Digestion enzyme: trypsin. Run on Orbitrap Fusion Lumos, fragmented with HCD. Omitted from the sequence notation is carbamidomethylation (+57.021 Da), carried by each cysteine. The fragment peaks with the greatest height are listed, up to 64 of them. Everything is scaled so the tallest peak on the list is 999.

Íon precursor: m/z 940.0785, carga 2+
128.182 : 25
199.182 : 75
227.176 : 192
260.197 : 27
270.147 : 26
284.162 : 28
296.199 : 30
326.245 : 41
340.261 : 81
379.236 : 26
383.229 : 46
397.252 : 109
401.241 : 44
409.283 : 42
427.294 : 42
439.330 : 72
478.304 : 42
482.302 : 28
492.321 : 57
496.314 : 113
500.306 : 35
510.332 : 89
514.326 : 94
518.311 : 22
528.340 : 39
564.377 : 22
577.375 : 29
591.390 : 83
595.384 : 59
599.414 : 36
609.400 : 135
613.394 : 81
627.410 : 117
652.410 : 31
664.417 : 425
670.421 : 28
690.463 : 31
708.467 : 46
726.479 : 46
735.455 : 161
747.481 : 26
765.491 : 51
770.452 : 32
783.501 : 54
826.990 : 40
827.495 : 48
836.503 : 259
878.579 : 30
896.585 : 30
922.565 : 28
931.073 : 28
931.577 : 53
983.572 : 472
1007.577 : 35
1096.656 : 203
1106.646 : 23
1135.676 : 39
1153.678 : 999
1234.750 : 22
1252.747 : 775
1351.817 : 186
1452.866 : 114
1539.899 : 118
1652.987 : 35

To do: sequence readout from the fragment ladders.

The precursor ion at m/z 940.0785 carries charge 2+, so its neutral mass is 1878.142 Da.

y fragments, read from the C-terminus, starting with one water and one proton (19.018):
y2 260.197: +241.179 = perhaps K + L/I (order unknown)
y? 664.417: +404.220 = a gap, not read here
y? 735.455: +71.038 = A
y? 836.503: +101.048 = T
y? 983.572: +147.069 = F
y? 1096.656: +113.084 = L/I
y? 1153.678: +57.022 = G
y? 1252.747: +99.069 = V
y? 1351.817: +99.070 = V
y? 1452.866: +101.049 = T
y? 1539.899: +87.033 = S
y? 1652.987: +113.088 = L/I
Last y ion to whole peptide (MH+): 226.16 = possibly L/I + L/I

In the b series, reading runs from the N-terminus and begins at a proton (1.007):
b2 227.176: +226.169 = possibly L/I + L/I
b3 340.261: +113.085 = L/I
b4 427.294: +87.033 = S
b5 528.340: +101.046 = T
b6 627.410: +99.070 = V
b7 726.479: +99.069 = V
b8 783.501: +57.022 = G
b9 896.585: +113.084 = L/I

From these steps alone: [gap 226.169]LSTVVGLFTA[gap 404.220][gap 241.179]. L is written for L/I.

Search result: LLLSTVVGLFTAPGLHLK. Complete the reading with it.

Gap 226.169 -> LL (226.168)
Gap 404.220 -> PGLH (404.217)
Gap 241.179 -> LK (241.179)
Total: 1878.134 Da calculated, 1878.142 Da from the precursor.

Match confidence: firm, 99%
Fragment matches: 1153.68 (y11); 1252.75 (y12); 983.57 (y9); 664.42 (y6); 836.50 (y8); 1096.66 (y10); 227.18 (b2); 1351.82 (y13); 735.46 (y7); 609.40 (b6-H2O); 1539.90 (y15); 627.41 (b6); 1452.87 (y14); 340.26 (b3); 199.18 (a2); 783.50 (b8); 931.58 (precursor-H2O^2+ 13C); 765.49 (b8-H2O); 827.50 (y16^2+ 13C); 708.47 (b7-H2O); 726.48 (b7); 401.24 (internal-LSTV); 409.28 (b4-H2O); 427.29 (b4); 826.99 (y16^2+); 528.34 (b5); 1135.68 (y11-H2O); 599.41 (a6); 1652.99 (y16); 770.45 (y15^2+); 896.59 (b9); 878.58 (b9-H2O); 931.07 (precursor-H2O^2+); 260.20 (y2); 270.15 (internal-TAP); 518.31 (internal-PGLHL)